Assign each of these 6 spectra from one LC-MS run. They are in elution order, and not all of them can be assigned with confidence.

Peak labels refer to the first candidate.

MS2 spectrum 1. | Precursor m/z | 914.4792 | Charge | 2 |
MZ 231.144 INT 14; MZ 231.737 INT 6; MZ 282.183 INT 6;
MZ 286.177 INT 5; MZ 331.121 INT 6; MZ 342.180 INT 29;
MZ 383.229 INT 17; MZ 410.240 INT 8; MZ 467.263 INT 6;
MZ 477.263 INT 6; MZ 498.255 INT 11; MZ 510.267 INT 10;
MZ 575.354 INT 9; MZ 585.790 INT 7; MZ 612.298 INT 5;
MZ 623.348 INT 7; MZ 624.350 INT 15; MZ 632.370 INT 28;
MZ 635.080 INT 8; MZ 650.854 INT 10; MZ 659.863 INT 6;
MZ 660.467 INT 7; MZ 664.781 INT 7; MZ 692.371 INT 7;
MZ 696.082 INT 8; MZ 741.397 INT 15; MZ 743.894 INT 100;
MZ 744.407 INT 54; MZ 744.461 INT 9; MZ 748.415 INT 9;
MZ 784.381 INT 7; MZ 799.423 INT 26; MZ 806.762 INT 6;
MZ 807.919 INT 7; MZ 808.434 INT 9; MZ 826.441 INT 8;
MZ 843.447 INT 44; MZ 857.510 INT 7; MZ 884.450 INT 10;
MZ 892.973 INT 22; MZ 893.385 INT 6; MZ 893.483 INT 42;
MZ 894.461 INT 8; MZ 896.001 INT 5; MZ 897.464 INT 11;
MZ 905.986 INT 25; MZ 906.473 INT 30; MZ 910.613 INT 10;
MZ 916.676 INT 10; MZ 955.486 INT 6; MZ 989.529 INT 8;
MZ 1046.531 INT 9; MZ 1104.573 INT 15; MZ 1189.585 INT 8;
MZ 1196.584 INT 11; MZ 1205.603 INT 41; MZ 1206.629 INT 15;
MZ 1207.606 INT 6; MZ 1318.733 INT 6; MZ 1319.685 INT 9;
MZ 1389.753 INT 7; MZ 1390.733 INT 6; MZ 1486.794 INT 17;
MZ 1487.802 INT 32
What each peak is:
mz,ion
575.354,y5
632.370,y6
989.529,y9
1104.573,y10
1205.603,y11
659.863,y12++
1389.753,y13
1486.794,y14
743.894,y14++
807.919,y15++
843.447,y16++
342.180,b3
510.267,b5
623.348,b6
1196.584,b11
650.854,y12-H2O++
799.423,y15-NH3++
905.986,precursor-NH3++
282.183,PAI internal
286.177,AIT internal
383.229,PAIT internal
410.240,QPAI internal
498.255,PAITD internal
612.298,PAITDN internal
Peptide call: [Carbamyl]-VAQPAITDNKDGTVTVR
Posterior probability: 75%
Alternatives: none found

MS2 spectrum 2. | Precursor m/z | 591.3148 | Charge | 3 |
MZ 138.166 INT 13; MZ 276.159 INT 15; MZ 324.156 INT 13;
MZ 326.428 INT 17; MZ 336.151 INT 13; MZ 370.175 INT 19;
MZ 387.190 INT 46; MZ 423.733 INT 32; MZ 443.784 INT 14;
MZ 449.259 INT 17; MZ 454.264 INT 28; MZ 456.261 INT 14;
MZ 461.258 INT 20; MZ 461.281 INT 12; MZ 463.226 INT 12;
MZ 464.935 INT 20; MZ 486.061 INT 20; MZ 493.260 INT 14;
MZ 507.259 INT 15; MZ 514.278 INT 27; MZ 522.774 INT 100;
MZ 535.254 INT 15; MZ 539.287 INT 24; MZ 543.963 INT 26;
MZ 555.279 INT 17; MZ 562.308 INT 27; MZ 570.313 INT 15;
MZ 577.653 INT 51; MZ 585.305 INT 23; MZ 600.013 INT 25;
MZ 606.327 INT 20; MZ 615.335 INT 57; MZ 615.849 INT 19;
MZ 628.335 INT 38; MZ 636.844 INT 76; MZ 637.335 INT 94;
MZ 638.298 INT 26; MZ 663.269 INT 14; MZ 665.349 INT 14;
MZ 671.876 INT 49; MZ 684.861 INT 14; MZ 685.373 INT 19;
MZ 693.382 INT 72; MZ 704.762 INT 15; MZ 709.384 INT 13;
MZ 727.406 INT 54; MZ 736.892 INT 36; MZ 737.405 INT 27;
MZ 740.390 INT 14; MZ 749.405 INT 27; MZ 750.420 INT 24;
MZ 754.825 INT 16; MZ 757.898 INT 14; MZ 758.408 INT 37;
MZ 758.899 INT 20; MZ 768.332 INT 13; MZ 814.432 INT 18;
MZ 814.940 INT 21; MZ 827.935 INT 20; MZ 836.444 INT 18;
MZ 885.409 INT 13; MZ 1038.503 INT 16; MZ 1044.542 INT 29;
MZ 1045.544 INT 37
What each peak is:
mz,ion
709.384,y6
423.733,y7++
1044.542,y9
522.774,y9++
636.844,y11++
693.382,y12++
757.898,y13++
387.190,b4
628.335,y11-NH3++
684.861,y12-NH3++
539.287,b6-H2O
1045.544,b10-H2O
585.305,precursor-H2O+++
Peptide call: TGVELGK[Carbamyl]PTHFTVNTK
Posterior probability: 35%
Alternatives: none found

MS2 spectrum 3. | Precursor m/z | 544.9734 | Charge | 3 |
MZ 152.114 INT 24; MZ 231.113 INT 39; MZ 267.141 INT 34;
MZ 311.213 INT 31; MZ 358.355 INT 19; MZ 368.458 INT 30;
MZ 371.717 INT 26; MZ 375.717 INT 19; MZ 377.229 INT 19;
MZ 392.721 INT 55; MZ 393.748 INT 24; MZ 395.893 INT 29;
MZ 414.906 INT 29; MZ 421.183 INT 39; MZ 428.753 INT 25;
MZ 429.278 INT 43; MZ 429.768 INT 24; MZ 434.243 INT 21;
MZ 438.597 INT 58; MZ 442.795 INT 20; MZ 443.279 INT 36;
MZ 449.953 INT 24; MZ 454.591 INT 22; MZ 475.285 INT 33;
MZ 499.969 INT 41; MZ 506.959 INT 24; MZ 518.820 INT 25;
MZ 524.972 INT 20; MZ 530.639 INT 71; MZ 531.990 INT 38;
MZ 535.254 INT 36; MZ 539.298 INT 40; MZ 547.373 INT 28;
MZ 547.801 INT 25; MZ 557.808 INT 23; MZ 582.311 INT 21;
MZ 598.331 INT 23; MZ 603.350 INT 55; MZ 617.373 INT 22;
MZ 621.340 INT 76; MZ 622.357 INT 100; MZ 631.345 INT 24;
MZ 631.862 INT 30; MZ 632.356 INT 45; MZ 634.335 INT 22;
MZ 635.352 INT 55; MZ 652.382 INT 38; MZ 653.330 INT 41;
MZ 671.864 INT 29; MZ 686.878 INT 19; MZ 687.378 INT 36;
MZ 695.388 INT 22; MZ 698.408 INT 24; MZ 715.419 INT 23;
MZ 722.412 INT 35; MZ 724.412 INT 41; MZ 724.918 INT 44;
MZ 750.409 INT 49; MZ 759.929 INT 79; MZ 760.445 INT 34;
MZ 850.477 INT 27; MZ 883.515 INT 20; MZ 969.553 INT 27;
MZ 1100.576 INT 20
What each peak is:
mz,ion
475.285,y5
622.357,y6
750.409,y7
375.717,y7++
539.298,y10++
603.350,y11++
631.862,y12++
724.412,y14++
759.929,y15++
506.959,y15+++
392.721,b8++
883.515,b9
715.419,y14-H2O++
652.382,b7-NH3
724.918,y14++ isotope
Peptide call: [Carbamyl]-AAGKGKLDVQFSGLAK
Posterior probability: 80%
Alternatives: none found

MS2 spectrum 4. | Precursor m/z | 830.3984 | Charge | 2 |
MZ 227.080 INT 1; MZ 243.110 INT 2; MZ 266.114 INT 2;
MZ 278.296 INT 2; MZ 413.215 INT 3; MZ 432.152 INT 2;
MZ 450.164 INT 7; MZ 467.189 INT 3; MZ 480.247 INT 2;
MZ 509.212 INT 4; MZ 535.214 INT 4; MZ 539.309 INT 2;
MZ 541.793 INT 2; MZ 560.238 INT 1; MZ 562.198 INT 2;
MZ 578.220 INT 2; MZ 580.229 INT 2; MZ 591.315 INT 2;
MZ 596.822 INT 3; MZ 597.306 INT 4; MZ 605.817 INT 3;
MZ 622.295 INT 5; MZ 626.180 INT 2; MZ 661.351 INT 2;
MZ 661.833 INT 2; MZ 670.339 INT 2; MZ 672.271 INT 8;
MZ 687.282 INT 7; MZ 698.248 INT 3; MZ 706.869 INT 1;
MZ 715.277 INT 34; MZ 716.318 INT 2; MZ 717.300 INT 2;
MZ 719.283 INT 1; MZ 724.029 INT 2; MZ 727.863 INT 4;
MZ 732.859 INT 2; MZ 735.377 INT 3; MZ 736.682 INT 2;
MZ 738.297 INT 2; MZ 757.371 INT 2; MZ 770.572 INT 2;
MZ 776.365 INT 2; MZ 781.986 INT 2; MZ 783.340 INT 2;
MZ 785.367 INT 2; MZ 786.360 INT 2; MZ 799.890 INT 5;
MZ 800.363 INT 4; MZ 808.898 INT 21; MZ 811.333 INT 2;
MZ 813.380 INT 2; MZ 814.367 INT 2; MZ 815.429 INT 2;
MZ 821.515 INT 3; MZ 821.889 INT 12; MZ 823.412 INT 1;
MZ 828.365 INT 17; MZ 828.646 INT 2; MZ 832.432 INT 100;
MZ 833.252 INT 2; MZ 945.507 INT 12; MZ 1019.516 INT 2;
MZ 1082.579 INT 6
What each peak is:
mz,ion
591.315,y5
735.377,y7
832.432,y8
945.507,y9
1082.579,y10
541.793,y10++
605.817,y11++
670.339,y12++
450.164,b3
578.220,b4
715.277,b5
828.365,b6
596.822,y11-H2O++
597.306,y11-NH3++
661.833,y12-NH3++
432.152,b3-H2O
698.248,b5-NH3
811.333,b6-NH3
687.282,a5
800.363,a6
821.889,precursor-NH3++
509.212,NEQH internal
Peptide call: [Carbamyl]-YNEQHIPGSPFTAR
Posterior probability: 85%
Alternatives: none found
Elemental formula: C73H106N22O23; Monoisotopic mass: 1658.7801 Da; Error: +1.3 ppm

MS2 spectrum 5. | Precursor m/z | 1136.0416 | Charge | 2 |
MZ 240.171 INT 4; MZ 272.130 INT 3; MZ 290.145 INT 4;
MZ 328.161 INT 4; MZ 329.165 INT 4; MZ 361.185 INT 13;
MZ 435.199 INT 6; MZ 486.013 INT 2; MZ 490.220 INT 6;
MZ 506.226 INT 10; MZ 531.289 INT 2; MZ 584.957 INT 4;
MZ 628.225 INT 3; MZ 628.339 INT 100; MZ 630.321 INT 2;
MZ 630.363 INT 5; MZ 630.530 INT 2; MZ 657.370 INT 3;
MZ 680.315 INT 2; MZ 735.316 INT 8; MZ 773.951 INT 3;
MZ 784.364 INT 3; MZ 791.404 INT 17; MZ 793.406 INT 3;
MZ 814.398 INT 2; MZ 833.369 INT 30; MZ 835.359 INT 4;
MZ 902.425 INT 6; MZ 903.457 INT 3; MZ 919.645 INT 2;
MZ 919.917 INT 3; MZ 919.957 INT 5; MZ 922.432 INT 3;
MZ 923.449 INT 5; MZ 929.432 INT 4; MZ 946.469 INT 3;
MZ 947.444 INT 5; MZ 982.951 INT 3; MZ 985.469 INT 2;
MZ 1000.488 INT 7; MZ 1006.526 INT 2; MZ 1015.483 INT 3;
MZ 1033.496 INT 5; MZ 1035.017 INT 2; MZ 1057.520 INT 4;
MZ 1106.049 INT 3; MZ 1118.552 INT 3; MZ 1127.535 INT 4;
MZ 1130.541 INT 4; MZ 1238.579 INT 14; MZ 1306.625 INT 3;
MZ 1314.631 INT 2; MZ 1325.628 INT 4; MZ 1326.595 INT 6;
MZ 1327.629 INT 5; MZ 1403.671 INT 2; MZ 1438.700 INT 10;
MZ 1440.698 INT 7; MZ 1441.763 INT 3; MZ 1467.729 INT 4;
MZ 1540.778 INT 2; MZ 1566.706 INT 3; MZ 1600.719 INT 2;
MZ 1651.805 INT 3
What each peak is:
mz,ion
290.145,y2
361.185,y3
531.289,y5
628.339,y6
791.404,y7
922.432,y8
1238.579,y12
1325.628,y13
1438.700,y14
1651.805,y16
1000.488,y19++
506.226,b4
833.369,b7
946.469,b8
1033.496,b9
272.130,y2-H2O
929.432,b8-NH3
1015.483,b9-H2O
1127.535,precursor-NH3++
328.161,NNV internal
Peptide call: [Carbamyl]-DLYANNVLSGGTTMYPGIADR
Posterior probability: 90%
Alternatives: none found
Elemental formula: C97H151N27O34S; Monoisotopic mass: 2270.0637 Da; Error: +2.2 ppm

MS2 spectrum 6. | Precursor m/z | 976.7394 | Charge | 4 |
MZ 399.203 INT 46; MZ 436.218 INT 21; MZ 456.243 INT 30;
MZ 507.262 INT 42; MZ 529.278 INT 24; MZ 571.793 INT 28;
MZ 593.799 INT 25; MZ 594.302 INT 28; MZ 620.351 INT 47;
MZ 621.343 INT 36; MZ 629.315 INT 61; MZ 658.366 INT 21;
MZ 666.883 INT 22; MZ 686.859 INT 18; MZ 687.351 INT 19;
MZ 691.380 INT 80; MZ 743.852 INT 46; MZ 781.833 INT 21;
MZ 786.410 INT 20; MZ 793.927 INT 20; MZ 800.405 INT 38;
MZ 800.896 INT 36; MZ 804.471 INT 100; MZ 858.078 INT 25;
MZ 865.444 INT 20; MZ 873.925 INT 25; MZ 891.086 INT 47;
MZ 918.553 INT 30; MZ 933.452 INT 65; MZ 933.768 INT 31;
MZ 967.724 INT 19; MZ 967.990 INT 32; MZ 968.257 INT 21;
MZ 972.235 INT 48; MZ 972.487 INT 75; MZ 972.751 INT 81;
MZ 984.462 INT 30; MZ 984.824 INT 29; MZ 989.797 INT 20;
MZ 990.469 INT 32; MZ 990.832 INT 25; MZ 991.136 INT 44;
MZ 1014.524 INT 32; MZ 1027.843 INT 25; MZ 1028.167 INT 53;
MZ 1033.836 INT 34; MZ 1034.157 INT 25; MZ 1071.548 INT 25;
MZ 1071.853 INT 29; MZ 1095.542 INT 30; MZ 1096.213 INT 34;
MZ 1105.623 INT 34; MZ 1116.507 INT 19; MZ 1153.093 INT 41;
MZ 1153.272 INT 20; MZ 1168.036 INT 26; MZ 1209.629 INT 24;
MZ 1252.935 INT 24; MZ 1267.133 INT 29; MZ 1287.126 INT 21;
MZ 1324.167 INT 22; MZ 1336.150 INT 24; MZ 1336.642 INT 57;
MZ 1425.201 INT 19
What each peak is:
mz,ion
436.218,y4
507.262,y5
620.351,y6
691.380,y7
804.471,y8
1105.623,y11
666.883,y13++
1153.093,y21++
1209.629,y22++
1267.133,y23++
1324.167,y24++
399.203,b7++
529.278,b9++
593.799,b10++
629.315,b11++
743.852,b13++
800.405,b14++
873.925,b15++
858.078,b22+++
1336.150,b23++
891.086,b23+++
933.768,b24+++
1034.157,b27+++
1071.853,b28+++
1095.542,b29+++
658.366,y13-NH3++
972.235,precursor-H2O++++
972.487,precursor-NH3++++
594.302,b10++ isotope
1336.642,b23++ isotope
Peptide call: YGVKPHDIFEANDLFENTN[Deamidated]HTQVQSTLLALASMAK
Posterior probability: 30%
Alternatives: YGVKPHDIFEANDLFEN[Deamidated]TNHTQVQSTLLALASMAK (25%); YGVKPHDIFEANDLFENTNHTQ[Deamidated]VQSTLLALASMAK (15%); YGVKPHDIFEANDLFENTNHTQVQSTLLALASMAK at M+1 (15%)

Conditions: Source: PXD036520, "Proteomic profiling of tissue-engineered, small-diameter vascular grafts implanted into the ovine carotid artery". Sample from Ovis aries. Proteomic profiling of biodegradable small-diameter tissue-engineered vascular grafts explanted from the sheep carotid artery after long-term implantation, to find molecular signatures of graft remodelling or failure. Grafts are compared with intact contralateral carotid arteries from the same animals. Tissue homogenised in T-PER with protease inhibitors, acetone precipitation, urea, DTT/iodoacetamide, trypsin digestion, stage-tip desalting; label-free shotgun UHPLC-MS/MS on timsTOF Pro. The proteins had been digested by trypsin. What were the spectra measured on? timsTOF Pro.